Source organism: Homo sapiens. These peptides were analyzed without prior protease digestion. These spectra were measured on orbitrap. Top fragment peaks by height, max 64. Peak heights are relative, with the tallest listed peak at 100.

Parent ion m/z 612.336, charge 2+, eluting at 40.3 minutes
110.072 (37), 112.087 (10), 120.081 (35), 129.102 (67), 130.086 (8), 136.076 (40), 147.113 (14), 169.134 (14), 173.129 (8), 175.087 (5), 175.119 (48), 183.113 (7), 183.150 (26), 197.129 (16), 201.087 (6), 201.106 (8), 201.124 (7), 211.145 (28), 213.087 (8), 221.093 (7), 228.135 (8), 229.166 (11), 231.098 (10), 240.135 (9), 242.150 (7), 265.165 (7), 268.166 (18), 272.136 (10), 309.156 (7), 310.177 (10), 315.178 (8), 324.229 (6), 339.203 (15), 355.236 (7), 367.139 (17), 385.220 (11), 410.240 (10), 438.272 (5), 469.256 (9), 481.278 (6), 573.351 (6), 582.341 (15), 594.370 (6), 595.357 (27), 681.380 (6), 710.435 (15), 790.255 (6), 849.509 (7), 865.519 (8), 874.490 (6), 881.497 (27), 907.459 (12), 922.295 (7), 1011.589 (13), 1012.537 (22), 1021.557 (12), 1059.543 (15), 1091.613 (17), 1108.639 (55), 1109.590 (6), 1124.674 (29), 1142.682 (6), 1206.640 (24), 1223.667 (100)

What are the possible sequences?
  DNQRKLFFR (prob. 0.99)

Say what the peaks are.
175.12,y1+ +R
469.26,y3+ +FF
582.34,y4+ +L
710.44,y5+ +K
1108.64,y8+ +NQR
849.51,y6-NH3+
1091.61,y8-NH3+
1223.67,parent+
112.09,Imm-R-NH3
120.08,Imm-F

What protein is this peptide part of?
Tensin-1 (TNS1, Q9HBL0), residues 1754 to 1762 (shared; other genes: 2).

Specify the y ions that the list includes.
y1, y3, y4, y5 and y8.

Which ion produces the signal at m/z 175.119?
Ion y1+ is the peak at m/z 175.119: the last residue (R), charge 1+.